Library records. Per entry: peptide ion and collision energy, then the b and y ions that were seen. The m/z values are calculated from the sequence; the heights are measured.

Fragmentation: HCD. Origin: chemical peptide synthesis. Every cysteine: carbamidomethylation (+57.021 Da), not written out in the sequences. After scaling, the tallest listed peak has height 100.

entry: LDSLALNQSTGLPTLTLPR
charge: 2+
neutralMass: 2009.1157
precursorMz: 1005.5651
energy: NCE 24
mz I(rel) annotation
175.119 3 y1
272.172 40 y2
316.150 6 b3
385.256 19 y3
486.303 17 y4
500.271 27 b5
599.388 6 y5
613.356 17 b6
727.398 8 b7
797.488 100 y7
855.457 16 b8
910.572 11 y8
942.489 8 b9
967.594 30 y9
1068.641 16 y10
1155.673 36 y11
1213.642 16 b12
1283.732 17 y12
1397.775 34 y13
1510.859 9 y14
1581.896 5 y15

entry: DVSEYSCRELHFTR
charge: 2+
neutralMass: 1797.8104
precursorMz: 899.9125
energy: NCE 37
mz I(rel) annotation
175.119 100 y1
215.103 86 b2
276.167 28 y2
302.135 29 b3
423.235 34 y3
431.177 10 b4
560.294 39 y4
603.296 13 y9 2+
673.378 37 y5
684.828 51 y10 2+
688.799 12 b11 2+
792.865 13 y12 2+
802.421 31 y6
842.399 72 y13 2+
1126.447 23 b9
1239.531 33 b10
1376.590 13 b11
1624.706 9 b13

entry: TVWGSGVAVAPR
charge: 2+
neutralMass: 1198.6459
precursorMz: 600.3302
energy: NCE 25
mz I(rel) annotation
175.119 2 y1
201.123 32 b2
272.172 11 y2
343.209 23 y3
378.722 1 y8 2+
387.203 9 b3
442.277 13 y4
444.224 8 b4
500.272 100 y10 2+
513.314 38 y5
531.256 2 b5
549.806 2 y11 2+
588.278 2 b6
612.383 9 y6
669.404 24 y7
687.346 3 b7
756.436 29 y8
758.383 3 b8
813.458 70 y9
857.452 2 b9
928.489 1 b10
999.537 85 y10

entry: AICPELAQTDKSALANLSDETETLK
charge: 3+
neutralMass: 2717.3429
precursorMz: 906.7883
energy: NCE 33
mz I(rel) annotation
147.113 35 y1
185.128 67 b2
260.197 21 y2
345.159 81 b3
361.245 51 y3
490.287 18 y4
571.254 21 b5
591.335 31 y5
720.377 30 y6
835.404 33 y7
883.434 17 b8
898.964 10 b17 2+
922.436 100 y8
1018.013 14 y19 2+
1035.520 32 y9
1149.563 35 y10
1179.560 14 b22 2+
1187.603 37 y22 2+
1220.600 46 y11
1404.722 16 y13
1491.754 16 y14

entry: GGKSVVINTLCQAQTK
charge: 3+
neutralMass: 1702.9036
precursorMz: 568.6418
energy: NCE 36
mz I(rel) annotation
147.113 11 y1
243.145 8 b3
248.160 20 y2
330.177 7 b4
368.176 5 y6 2+
376.219 14 y3
424.718 1 y7 2+
428.748 2 b9 2+
429.246 24 b5
447.256 34 y4
528.314 60 b6
575.315 24 y5
641.398 31 b7
735.345 100 y6
755.441 13 b8
848.429 23 y7
856.489 8 b9
949.477 10 y8
1063.520 6 y9

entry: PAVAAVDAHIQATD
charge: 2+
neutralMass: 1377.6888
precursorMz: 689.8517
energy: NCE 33
mz I(rel) annotation
134.045 3 y1
169.097 100 b2
235.092 9 y2
268.166 52 b3
306.130 2 y3
339.203 25 b4
410.240 17 b5
416.719 12 b9 2+
434.188 3 y4
473.261 3 b10 2+
509.308 3 b6
537.291 13 b11 2+
547.272 2 y5
572.809 4 b12 2+
623.333 2 b13 2+
624.335 5 b7
684.331 10 y6
695.372 6 b8
755.368 8 y7
832.431 8 b9
870.395 8 y8
945.515 4 b10
969.464 10 y9
1040.501 13 y10
1073.574 3 b11
1111.538 19 y11
1144.611 2 b12
1210.606 10 y12
1281.643 6 y13

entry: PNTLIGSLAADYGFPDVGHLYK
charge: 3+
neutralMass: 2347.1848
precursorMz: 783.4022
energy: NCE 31
mz I(rel) annotation
147.113 11 y1
212.103 19 b2
310.176 9 y2
313.151 26 b3
358.708 2 y6 2+
423.260 5 y3
426.235 28 b4
464.748 58 y8 2+
538.282 12 y9 2+
539.319 23 b5
560.319 5 y4
566.793 3 y10 2+
596.340 5 b6
617.341 18 y5
648.325 4 y11 2+
683.372 9 b7
716.409 20 y6
741.357 3 y13 2+
776.875 2 y14 2+
796.456 8 b8
831.436 10 y7
833.417 5 y15 2+
867.493 8 b9
905.444 7 y17 2+
928.489 100 y8
938.531 5 b10
961.986 5 y18 2+
1053.557 23 b11
1075.557 12 y9
1132.579 25 y10
1273.642 6 b13
1295.642 8 y11
1410.669 7 y12
1481.706 4 y13
1552.743 3 y14

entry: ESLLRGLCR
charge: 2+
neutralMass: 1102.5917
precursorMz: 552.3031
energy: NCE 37
mz I(rel) annotation
175.119 68 y1
217.082 32 b2
330.166 16 b3
331.182 7 y5 2+
335.150 13 y2
387.724 8 y6 2+
443.250 2 b4
444.266 9 y7 2+
448.234 8 y3
465.247 1 b8 2+
487.782 87 y8 2+
505.255 100 y4
599.351 11 b5
656.373 6 b6
661.356 2 y5
769.457 10 b7
774.440 1 y6
887.524 1 y7
929.487 13 b8

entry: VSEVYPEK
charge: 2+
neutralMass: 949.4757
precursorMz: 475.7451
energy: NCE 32
mz I(rel) annotation
147.113 8 y1
187.108 18 b2
268.639 1 y4 2+
276.155 4 y2
316.150 16 b3
373.208 100 y3
415.219 1 b4
536.271 34 y4
635.340 19 y5
764.383 26 y6
851.415 62 y7

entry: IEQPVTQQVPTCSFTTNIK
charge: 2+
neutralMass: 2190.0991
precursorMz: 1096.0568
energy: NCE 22
mz I(rel) annotation
147.113 2 y1
243.134 4 b2
260.197 2 y2
371.193 16 b3
374.240 4 y3
468.245 1 b4
475.287 4 y4
567.314 13 b5
576.335 4 y5
668.361 8 b6
723.404 2 y6
796.420 12 b7
810.436 5 y7
812.904 1 y14 2+
910.964 86 y16 2+
924.479 17 b8
970.466 3 y8
974.993 27 y17 2+
1023.547 63 b9
1039.515 1 y18 2+
1071.514 1 y9
1168.567 100 y10
1221.647 1 b11
1267.635 18 y11
1381.678 1 b12
1395.694 12 y12
1523.752 7 y13
1615.778 1 b14
1624.800 13 y14
1723.868 1 y15
1820.921 6 y16

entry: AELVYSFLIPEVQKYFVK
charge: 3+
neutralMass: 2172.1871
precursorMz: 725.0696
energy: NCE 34
mz I(rel) annotation
147.113 15 y1
197.128 8 y3 2+
201.087 100 b2
246.181 3 y2
314.171 77 b3
393.250 4 y3
413.239 13 b4
456.271 2 y7 2+
520.792 2 y8 2+
556.313 8 y4
569.319 40 y9 2+
576.303 3 b5
625.861 10 y10 2+
682.403 4 y11 2+
684.408 7 y5
755.937 4 y12 2+
799.453 6 y13 2+
812.466 6 y6
880.985 4 y14 2+
911.535 8 y7
930.519 3 y15 2+
1040.578 3 y8
1137.630 99 y9
1250.714 14 y10
1361.735 2 b12
1363.798 5 y11